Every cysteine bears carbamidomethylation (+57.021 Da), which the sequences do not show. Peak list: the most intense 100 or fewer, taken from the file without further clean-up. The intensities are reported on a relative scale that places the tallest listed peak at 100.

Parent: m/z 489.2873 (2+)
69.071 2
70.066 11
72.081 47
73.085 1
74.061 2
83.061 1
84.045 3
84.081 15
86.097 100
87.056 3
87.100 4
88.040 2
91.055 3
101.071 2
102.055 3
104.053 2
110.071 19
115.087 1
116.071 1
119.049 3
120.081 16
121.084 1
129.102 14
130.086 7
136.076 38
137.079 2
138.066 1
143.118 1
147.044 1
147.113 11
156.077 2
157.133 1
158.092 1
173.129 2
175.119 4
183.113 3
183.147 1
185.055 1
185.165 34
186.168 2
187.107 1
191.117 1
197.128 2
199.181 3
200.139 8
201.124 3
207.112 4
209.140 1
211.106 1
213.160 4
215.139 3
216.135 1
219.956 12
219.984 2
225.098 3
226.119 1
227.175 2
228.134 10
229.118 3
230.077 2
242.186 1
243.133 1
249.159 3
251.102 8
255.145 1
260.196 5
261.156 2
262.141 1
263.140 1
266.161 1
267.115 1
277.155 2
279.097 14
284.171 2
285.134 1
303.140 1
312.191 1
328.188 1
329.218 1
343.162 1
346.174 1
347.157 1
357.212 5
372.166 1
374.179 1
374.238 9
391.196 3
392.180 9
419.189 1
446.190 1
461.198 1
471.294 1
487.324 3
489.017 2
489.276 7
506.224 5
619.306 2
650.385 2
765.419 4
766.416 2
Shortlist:
* VIDYINIK: 99%
Modifications: none | Molecular formula: C46H76N10O13 | Precursor mass error: +0.7 ppm | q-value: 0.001 | Protein: RNA (Uracil-5-)methyltransferase, putative (PF3D7_1133800, Q8II27) | Location: 689-696 | Organism: Plasmodium falciparum | Precursor neutral mass: 976.560 Da | Stretches of unproven order: V1-I2
Labelled peaks:
immonium V: 72.08
immonium V+i: 73.09
immonium K-NH3: 84.08
immonium L/I: 86.10
immonium N: 87.06
immonium L/I+i: 87.10
immonium D: 88.04
y1-H2O: 129.10
y1-NH3: 130.09
immonium Y: 136.08
immonium Y+i: 137.08
y1: 147.11
a2: 185.17
a2+i: 186.17
internal IN-CO: 200.14
internal ID-CO: 201.12
b2: 213.16
internal IN: 228.13
internal ID: 229.12
y2-H2O: 242.19
internal YI-CO: 249.16
internal DY-CO: 251.10
y2: 260.20
internal YI: 277.16
internal DY: 279.10
b3: 328.19
y3-NH3: 357.21
y3: 374.24
internal YIN: 391.20
internal IDY: 392.18
y4: 487.32
internal DYIN: 506.22
y5: 650.39
y6: 765.42
y6+i: 766.42

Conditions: Species of origin: Plasmodium falciparum 3D7. Parasite lysates (NP-40) immunoprecipitated with Myc-Trap beads; eluates stacked on SDS-PAGE, in-gel trypsin digestion; LC-MS/MS on Q Exactive HF with HCD fragmentation. Experimental condition: genotype: episomal PfRbx1-myc expression; treatment: Myc-Trap immunoprecipitation; extract: anti-Myc immunoprecipitate eluate. Digestion was done with trypsin. The mass spectrometer used was Q Exactive HF, with HCD as the fragmentation method.